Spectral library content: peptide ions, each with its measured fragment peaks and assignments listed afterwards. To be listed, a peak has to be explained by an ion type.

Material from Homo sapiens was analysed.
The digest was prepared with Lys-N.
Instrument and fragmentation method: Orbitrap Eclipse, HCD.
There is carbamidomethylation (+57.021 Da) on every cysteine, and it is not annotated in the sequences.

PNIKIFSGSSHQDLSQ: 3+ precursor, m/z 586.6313
BEGIN PEAKS
[120.080,19] immonium F
[130.049,79] y1-NH3
[147.076,97] y1
[212.102,90] b2
[217.079,35] y2-NH3
[234.107,43] y2
[325.186,36] b3
[453.282,28] b4
[566.358,26] b5
[584.809,24] b11++
[706.346,100] b13++
[797.403,20] b15-H2O++
END PEAKS
Assignment confidence: 0.99

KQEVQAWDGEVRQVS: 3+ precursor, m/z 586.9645
BEGIN PEAKS
[159.091,100] immonium W
[185.091,6] b3-NH3++
[200.102,7] int. QA
[257.160,8] b2
[472.252,12] y4-NH3
[485.273,22] b4
[489.277,14] y4
[585.335,11] a5
[613.330,24] b5
[656.372,10] a6
[667.342,14] b6-NH3
[684.366,56] b6
[717.388,9] y6
[756.399,10] y7-H2O
[774.409,69] y7
[777.888,18] b13++
[870.453,11] b7
[871.435,14] y8-H2O
[889.432,74] y8
[1075.519,10] y9
END PEAKS
Assignment confidence: 0.99